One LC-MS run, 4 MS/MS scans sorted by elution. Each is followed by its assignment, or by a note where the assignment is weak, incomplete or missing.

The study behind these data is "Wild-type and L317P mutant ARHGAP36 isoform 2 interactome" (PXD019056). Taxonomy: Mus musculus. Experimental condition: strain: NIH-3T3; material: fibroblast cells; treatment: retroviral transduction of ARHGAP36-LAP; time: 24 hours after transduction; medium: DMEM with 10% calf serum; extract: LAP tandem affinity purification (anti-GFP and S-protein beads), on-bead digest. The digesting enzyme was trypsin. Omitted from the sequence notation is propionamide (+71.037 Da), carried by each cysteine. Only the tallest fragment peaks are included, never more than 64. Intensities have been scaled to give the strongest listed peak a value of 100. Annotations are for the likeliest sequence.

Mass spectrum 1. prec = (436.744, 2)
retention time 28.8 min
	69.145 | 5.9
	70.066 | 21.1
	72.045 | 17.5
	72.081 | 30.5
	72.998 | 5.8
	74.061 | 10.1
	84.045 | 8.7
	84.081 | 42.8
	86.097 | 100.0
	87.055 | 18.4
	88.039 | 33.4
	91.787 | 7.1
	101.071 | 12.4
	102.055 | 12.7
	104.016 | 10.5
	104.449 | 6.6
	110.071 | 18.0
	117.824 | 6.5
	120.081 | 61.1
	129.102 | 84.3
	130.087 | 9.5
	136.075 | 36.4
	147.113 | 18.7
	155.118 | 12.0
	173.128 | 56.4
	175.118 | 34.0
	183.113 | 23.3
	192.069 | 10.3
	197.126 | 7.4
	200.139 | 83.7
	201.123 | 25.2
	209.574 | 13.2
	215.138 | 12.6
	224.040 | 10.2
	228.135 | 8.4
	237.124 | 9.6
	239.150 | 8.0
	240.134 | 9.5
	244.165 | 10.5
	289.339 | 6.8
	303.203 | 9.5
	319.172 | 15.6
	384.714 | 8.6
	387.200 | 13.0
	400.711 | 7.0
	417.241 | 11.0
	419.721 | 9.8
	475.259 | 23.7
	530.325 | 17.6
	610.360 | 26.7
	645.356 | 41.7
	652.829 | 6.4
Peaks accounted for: [(147.113, "y1 +K"), (303.203, "y3 +GV"), (417.241, "y4 +N"), (530.325, "y5 +I"), (645.356, "y6 +D"), (228.135, "b2 +NL"), (129.102, "y1-H2O"), (130.087, "y1-NH3"), (87.055, "a1"), (200.139, "a2"), (72.081, "imm. V"), (84.081, "imm. K-NH3"), (86.097, "imm. L/I"), (88.039, "imm. D")]
Candidates:
1) NLDINGVK: probable

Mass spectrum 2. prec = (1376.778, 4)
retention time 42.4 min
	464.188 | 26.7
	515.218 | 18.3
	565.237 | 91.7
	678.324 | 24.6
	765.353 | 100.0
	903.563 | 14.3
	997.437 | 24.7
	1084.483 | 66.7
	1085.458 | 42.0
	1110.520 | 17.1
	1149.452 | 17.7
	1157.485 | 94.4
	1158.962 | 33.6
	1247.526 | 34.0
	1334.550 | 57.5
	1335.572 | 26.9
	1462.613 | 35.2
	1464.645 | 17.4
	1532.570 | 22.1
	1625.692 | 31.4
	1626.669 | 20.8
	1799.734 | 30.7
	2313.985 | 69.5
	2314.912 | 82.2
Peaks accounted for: none
Candidates: unassigned

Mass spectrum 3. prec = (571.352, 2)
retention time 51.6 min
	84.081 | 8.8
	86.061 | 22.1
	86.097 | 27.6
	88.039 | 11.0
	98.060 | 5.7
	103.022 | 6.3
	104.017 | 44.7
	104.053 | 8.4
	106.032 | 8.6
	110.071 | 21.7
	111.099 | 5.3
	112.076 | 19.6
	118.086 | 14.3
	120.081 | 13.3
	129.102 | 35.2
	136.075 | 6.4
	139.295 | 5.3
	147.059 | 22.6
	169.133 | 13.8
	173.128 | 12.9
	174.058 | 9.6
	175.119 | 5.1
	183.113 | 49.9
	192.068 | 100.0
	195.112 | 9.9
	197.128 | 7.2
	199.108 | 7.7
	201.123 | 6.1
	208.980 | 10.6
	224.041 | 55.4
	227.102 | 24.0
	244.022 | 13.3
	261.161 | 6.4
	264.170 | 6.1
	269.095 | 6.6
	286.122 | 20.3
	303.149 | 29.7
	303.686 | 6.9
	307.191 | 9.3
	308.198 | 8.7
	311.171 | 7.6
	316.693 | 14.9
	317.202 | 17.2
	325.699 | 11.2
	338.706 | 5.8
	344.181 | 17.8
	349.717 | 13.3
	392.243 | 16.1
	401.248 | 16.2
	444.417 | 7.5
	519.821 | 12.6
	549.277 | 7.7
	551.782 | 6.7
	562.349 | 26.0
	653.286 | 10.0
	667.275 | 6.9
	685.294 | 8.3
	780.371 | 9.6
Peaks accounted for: none
Candidates: no confident match

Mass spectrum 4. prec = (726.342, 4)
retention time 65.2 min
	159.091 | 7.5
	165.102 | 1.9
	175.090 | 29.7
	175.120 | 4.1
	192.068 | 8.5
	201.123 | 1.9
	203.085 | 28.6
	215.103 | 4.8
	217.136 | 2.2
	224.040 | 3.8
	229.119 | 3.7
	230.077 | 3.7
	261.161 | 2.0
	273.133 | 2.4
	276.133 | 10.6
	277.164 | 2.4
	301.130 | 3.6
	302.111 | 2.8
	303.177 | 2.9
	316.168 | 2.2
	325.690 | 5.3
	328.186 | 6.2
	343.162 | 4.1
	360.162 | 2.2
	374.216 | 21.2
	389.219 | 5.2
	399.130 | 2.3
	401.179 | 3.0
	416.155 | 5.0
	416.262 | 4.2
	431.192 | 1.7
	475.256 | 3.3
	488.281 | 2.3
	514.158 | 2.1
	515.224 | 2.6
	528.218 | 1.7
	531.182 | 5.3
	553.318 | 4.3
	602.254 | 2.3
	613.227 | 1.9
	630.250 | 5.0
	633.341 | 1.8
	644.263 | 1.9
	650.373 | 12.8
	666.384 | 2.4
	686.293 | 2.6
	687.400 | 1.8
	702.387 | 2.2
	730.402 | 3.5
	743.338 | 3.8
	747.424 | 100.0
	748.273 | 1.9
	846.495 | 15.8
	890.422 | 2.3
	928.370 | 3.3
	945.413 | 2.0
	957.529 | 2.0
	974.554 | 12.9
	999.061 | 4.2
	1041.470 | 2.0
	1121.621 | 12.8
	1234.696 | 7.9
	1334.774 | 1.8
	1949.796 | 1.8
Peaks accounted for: none
Candidates: unidentified